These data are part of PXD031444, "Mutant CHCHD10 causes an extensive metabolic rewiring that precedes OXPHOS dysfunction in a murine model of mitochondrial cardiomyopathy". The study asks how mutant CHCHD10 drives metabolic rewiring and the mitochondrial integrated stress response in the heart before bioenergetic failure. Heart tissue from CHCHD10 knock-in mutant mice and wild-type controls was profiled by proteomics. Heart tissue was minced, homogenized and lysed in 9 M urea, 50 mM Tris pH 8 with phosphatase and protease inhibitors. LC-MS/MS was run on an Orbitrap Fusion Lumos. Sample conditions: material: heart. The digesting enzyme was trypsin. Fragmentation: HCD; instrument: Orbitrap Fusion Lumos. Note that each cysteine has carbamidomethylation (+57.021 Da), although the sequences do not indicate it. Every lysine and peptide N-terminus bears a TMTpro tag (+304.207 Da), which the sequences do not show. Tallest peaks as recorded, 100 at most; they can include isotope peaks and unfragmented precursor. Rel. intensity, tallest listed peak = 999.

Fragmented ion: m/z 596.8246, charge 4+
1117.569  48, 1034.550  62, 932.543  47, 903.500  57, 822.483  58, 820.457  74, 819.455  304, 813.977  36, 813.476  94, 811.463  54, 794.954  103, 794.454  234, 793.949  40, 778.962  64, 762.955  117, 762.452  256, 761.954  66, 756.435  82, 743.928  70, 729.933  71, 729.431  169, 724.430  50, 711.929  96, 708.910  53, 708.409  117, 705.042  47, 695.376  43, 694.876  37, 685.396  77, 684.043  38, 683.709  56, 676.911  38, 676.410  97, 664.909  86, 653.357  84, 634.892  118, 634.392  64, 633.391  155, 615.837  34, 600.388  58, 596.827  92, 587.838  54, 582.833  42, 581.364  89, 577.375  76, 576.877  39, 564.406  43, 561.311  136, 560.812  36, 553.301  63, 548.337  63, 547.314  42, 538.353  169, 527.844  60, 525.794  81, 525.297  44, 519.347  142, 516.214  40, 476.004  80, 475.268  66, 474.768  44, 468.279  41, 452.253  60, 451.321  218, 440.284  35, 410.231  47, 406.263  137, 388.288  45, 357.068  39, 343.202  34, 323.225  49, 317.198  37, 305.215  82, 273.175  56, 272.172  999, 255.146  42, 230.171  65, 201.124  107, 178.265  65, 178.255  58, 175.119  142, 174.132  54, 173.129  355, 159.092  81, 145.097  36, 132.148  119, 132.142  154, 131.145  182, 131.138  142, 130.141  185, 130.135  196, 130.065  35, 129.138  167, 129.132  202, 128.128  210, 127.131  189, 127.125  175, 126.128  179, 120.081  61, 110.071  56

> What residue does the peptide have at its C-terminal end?
Arginine, R.

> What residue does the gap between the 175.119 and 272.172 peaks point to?
The match is proline (P): gap 97.053, residue mass 97.053.

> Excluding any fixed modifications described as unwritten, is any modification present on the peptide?
Yes. What should be reported: oxidation on M7.

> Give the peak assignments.
y1 +R: 175.119
y2 +P: 272.172
y6(3+): 343.202
y7(2+) +F: 587.838
y8(2+) +M: 653.357
b1 +T: 406.263
b2 +L: 519.347
b3 +N: 633.391
b5 +AD: 819.455
b6 +L: 932.543
b13(3+): 705.042
y2-NH3: 255.146
p(4+): 596.827
HKD internal: 685.396
AHKD internal: 756.435
imm H: 110.071
imm F: 120.081
intact tag: 305.215
tag reporter: 126.128
tag reporter: 127.125
tag reporter: 127.131
tag reporter: 128.128
tag reporter: 129.132
tag reporter: 129.138
tag reporter: 130.135
tag reporter: 130.141
tag reporter: 131.138
tag reporter: 131.145
tag reporter: 132.142
tag reporter: 132.148
y2 13C: 273.175
b3 13C: 634.392
b5 13C: 820.457

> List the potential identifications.
TLNADLM(+15.99)MFAHKDPR
Est. probability: 90%
Not ruled out: TLNADLMM(+15.99)FAHKDPR (prob. 10%)